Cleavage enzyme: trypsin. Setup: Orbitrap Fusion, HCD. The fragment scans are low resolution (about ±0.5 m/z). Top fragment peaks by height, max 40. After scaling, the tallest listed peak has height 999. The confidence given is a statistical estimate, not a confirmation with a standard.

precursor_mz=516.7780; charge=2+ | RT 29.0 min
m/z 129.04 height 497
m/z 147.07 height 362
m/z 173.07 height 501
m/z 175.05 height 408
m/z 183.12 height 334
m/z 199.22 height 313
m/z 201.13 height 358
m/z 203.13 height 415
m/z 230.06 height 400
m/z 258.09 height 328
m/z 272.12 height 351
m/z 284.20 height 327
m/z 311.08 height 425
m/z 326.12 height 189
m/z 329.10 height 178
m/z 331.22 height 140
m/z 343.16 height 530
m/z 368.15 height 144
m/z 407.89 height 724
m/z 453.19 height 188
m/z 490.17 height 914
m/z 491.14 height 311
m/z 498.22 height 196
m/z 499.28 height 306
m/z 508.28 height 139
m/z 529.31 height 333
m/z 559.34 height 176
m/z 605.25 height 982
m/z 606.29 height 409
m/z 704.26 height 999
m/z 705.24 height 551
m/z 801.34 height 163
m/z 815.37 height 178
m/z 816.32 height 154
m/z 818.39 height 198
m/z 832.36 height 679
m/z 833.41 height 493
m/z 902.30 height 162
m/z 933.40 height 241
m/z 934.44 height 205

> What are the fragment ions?
173.07 (a2+), 175.05 (y1+), 183.12 (b2-H2O+), 201.13 (b2+), 272.12 (y2+), 311.08 (b3-H2O+), 326.12 (y3-NH3+), 329.10 (b3+), 343.16 (y3+), 490.17 (y4+), 491.14 (y4+ isotope), 605.25 (y5+), 606.29 (y5+ isotope), 704.26 (y6+), 705.24 (y6+ isotope), 815.37 (y7-NH3+), 832.36 (y7+), 933.40 (y8+)

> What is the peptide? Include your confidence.
1. VTQVDFAPR, 99%

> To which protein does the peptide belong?
Cytoplasmic dynein 1 intermediate chain 2 (dync1i2.L, A0A1L8EW87), residues 162 to 170; it is shared, with other genes numbering 2.

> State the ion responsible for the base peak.
That's y6+ at m/z 704.26, in other words the last 6 residues (VDFAPR), charge 1+.

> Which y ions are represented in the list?
y1, y2, y3, y4, y5, y6, y7 and y8.

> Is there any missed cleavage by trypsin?
None.